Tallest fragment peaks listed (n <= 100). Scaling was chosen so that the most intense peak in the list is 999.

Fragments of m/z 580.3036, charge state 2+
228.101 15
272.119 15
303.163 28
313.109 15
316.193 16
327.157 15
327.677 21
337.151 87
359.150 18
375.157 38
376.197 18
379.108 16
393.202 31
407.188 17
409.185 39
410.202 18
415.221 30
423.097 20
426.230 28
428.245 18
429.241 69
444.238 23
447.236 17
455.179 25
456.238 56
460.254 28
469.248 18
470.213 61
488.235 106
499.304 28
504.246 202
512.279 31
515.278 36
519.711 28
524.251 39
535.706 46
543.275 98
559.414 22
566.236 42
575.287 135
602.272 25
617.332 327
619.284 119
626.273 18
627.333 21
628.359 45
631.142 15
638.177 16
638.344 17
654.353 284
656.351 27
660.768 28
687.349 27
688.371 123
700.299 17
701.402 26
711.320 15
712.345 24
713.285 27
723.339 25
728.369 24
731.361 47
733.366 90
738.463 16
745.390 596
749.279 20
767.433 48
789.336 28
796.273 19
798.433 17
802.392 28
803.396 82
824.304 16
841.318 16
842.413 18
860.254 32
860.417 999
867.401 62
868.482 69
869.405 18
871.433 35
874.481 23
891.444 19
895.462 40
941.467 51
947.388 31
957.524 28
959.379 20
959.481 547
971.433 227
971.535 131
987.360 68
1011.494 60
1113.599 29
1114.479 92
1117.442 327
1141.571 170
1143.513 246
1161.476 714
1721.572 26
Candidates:
1) SLVDGALGNASR [very strong, 99%]
Mods: none; Formula: C47H82N16O18; Calculated mass: 1158.5993 Da; Precursor mass error: -5.7 ppm; Bonds covered: 7 of 11; From protein: PKS/mFAS DH domain-containing protein (PDIGIT_LOCUS13723, A0A9W4UUF0); Position in protein: 845-856; Species: Periconia digitata; Neutral mass: 1158.593 Da; Order not fixed by the main ion series: S1-L2, N9-R12
Labelled peaks: 447.236 [y4]; 504.246 [y5]; 617.332 [y6]; 688.371 [y7]; 745.390 [y8]; 860.417 [y9]; 959.481 [y10]; 415.221 [b4]; 543.275 [b6]; 656.351 [b7]; 728.369 [y8-17]; 842.413 [y9-18]; 941.467 [y10-18]; 638.344 [b7-18]; 515.278 [a6]; 628.359 [a7]

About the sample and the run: Sample: Periconia digitata. Conditions of this sample: strain: Y3 (CNCM I-4278); material: mycelium. Digested with trypsin. The instrument used was timsTOF Pro.